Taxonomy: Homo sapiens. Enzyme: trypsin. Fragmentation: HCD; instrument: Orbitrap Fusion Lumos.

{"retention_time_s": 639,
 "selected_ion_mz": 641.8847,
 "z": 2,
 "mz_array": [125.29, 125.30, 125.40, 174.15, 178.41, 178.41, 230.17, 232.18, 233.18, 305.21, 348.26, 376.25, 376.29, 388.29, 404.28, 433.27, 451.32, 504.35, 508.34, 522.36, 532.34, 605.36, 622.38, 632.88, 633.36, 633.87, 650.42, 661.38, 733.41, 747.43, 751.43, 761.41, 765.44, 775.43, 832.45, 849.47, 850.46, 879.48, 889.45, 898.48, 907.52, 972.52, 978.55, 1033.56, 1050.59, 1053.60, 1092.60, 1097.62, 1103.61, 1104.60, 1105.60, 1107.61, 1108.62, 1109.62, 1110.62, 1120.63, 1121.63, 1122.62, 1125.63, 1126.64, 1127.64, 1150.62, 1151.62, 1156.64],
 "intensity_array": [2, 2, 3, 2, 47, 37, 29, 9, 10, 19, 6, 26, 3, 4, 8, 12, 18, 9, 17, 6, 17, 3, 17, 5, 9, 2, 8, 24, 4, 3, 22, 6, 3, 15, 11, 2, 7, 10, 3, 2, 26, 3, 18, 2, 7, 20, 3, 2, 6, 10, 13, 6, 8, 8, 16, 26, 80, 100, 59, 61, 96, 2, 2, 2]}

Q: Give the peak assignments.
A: 305.21 [whole tag]; 348.26 [a1]; 376.25 [b1]; 433.27 [b2]; 451.32 [y1]; 504.35 [a3]; 508.34 [y2]; 532.34 [b3]; 605.36 [y3-NH3]; 622.38 [y3]; 632.88 [precursor-H2O++]; 661.38 [b4]; 733.41 [y4-H2O]; 747.43 [a5]; 751.43 [y4]; 775.43 [b5]; 832.45 [b6]; 907.52 [y6]

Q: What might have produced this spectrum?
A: [TMTpro]-AGVENGK[TMTpro]
Assignment confidence: high, 99%